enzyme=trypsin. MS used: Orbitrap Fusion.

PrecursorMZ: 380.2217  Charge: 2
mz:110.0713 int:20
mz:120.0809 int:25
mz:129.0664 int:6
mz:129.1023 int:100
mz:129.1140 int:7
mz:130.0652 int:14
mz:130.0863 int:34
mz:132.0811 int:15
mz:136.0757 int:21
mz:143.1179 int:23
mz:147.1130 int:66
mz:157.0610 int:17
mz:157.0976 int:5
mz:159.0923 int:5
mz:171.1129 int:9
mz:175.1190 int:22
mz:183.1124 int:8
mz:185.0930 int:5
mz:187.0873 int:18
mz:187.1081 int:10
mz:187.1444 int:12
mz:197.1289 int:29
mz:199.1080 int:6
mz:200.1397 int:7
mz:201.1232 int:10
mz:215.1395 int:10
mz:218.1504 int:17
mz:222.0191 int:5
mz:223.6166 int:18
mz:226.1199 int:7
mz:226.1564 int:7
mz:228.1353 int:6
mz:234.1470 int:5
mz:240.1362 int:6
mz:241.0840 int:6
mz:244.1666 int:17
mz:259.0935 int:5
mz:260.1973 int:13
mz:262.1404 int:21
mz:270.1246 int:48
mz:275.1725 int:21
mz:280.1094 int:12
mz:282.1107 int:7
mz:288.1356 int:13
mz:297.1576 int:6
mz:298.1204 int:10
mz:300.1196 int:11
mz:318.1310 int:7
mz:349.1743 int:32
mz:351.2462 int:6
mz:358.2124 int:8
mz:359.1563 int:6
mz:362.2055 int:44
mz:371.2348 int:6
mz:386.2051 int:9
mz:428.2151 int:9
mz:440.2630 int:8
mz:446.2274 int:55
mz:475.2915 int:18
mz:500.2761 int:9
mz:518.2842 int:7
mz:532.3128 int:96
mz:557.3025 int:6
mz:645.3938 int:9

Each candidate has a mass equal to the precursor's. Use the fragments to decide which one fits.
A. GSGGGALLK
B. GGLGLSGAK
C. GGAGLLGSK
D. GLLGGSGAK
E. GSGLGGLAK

Choice B (GGLGLSGAK). Matches (b and y ions) = 2 for A, 8 for B, 3 for C, 5 for D and 2 for E.

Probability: 99%
Peaks accounted for:
y1-18	129.1023
y1-17	130.0863
y1	147.1130
a3	200.1397
y2-17	201.1232
y2	218.1504
b3	228.1353
y3	275.1725
y4	362.2055
y5	475.2915
y6	532.3128
y7	645.3938